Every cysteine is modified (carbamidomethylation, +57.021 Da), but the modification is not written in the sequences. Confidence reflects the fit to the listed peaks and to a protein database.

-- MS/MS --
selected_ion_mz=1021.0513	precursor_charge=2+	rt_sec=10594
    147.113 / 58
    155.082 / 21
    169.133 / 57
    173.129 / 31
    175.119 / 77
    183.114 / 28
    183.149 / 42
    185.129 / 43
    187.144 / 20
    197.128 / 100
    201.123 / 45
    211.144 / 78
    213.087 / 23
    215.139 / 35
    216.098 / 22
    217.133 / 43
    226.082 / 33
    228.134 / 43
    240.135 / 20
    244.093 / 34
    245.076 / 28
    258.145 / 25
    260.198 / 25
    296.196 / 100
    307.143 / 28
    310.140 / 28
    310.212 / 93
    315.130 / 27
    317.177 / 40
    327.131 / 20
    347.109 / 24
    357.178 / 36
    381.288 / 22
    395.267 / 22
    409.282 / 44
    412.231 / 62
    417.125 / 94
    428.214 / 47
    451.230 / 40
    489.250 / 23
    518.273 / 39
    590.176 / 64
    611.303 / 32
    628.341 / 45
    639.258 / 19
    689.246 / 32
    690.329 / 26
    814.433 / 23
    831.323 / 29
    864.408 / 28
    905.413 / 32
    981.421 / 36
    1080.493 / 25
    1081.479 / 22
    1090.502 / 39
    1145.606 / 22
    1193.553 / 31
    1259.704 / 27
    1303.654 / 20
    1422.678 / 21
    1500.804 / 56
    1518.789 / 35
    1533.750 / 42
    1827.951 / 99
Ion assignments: 147.113 is y1; 260.198 is y2; 864.408 is y7; 1193.553 is y10; 1533.750 is y14; 211.144 is b2; 310.212 is b3; 409.282 is b4; 183.149 is a2; 381.288 is a4
Putative IDs:
1. LPVVVGGLLDVDCSEDIIK - 0.90
Chemical formula: C90H153N21O30S
Theoretical neutral mass: 2040.0813 Da
Bonds covered: 8 of 18
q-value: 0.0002
From protein: Clathrin heavy chain (A0A3Q0KQD5)
Residues: 813-831
Stretches of unproven order: L1-P2, G6-L9, D10-D12, C13-I17

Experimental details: Derived from Schistosoma mansoni. Proteins were digested with trypsin.